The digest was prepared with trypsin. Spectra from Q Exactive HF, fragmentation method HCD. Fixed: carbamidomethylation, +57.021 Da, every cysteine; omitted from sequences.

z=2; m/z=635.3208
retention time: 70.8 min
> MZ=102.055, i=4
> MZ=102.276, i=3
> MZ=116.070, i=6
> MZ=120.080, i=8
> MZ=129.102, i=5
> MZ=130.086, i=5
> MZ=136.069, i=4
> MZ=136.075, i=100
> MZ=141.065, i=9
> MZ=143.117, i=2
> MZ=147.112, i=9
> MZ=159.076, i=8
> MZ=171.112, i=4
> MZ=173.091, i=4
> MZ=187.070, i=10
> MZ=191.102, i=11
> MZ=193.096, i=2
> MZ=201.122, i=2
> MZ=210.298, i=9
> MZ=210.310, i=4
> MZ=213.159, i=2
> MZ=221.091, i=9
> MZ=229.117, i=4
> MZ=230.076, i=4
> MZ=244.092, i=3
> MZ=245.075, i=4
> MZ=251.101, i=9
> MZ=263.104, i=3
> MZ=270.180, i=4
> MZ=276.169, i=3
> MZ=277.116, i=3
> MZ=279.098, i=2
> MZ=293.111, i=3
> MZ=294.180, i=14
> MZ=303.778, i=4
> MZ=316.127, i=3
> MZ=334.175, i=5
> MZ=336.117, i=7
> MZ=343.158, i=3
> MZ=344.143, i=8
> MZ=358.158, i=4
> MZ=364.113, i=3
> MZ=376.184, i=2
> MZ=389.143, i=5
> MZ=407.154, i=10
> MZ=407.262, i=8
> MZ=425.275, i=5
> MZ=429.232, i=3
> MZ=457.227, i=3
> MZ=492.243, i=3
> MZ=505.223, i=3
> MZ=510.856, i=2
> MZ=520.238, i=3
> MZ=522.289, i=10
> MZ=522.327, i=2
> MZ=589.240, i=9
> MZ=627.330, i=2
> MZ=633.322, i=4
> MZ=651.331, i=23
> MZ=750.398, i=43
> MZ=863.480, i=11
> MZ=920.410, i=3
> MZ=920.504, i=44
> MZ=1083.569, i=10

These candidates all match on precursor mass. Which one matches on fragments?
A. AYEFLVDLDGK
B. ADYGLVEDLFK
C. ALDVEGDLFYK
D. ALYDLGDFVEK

The answer is B. Totals of matched b and y ions: 1 for A, 12 for B, 1 for C and 3 for D.

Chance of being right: 99%
Peaks accounted for:
- immonium E, 102.055
- immonium F, 120.080
- y1-H2O, 129.102
- y1-NH3, 130.086
- immonium Y, 136.075
- int GL-CO, 143.117
- y1, 147.112
- a2, 159.076
- int GL, 171.112
- b2, 187.070
- int YG-CO, 193.096
- int VE-CO, 201.122
- int LV, 213.159
- int YG, 221.091
- int VE, 229.117
- int ED, 245.075
- int DY-CO, 251.101
- int GLV, 270.180
- y2-H2O, 276.169
- int DY, 279.098
- y2, 294.180
- int YGL, 334.175
- int DYG, 336.117
- int VED, 344.143
- int EDL, 358.158
- int DLF, 376.184
- b4-H2O, 389.143
- b4, 407.154
- y3, 407.262
- int LVED, 457.227
- a5, 492.243
- int EDLF, 505.223
- b5, 520.238
- y4, 522.289
- y5-H2O, 633.322
- y5, 651.331
- y6, 750.398
- y7, 863.480
- y8, 920.504
- y9, 1083.569